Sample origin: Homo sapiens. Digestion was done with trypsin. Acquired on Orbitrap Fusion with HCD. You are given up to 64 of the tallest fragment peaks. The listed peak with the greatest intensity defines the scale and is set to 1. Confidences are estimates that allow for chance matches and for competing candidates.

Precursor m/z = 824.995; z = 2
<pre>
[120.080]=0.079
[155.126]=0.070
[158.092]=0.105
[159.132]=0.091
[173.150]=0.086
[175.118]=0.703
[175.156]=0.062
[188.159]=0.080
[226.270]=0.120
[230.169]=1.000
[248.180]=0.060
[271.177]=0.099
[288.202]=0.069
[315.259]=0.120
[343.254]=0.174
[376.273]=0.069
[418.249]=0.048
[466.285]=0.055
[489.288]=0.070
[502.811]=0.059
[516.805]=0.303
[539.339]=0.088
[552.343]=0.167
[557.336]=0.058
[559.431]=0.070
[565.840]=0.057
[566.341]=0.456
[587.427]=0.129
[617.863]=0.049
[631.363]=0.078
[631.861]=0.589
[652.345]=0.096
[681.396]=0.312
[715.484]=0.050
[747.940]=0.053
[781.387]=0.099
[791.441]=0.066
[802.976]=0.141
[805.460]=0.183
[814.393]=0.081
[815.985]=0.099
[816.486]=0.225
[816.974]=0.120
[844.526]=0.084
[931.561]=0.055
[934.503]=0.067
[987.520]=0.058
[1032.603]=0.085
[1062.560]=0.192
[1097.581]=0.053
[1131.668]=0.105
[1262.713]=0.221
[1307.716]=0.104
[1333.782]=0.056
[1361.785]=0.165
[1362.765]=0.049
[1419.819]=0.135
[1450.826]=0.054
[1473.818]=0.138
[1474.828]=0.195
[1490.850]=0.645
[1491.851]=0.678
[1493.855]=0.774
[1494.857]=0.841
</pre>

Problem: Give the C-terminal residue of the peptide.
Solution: Arginine (R).

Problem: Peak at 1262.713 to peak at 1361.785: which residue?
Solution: A difference of 99.072 is observed; it matches valine (V), residue mass 99.068.

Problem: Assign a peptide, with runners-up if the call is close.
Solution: [+229.1629]-K[+229.1629]QESTVMVLR - 99%

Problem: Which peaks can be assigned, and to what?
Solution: 230.169 whole tag | 175.118 y1 | 631.861 b7(2+) | 566.341 b6(2+) | 681.396 b8(2+) | 516.805 b5(2+) | 816.486 precursor-17(2+) | 1262.713 b7 | 1062.560 y9 | 805.460 y7 | 1361.785 b8 | 587.427 b1 | 158.092 y1-17 | 1131.668 b6 | 815.985 precursor-18(2+) | 271.177 y2-17 | 1032.603 b5 | 844.526 b3 | 559.431 a1 | 288.202 y2 | 934.503 y8 | 557.336 b6-18(2+) | 1333.782 a8 | 931.561 b4 | 715.484 b2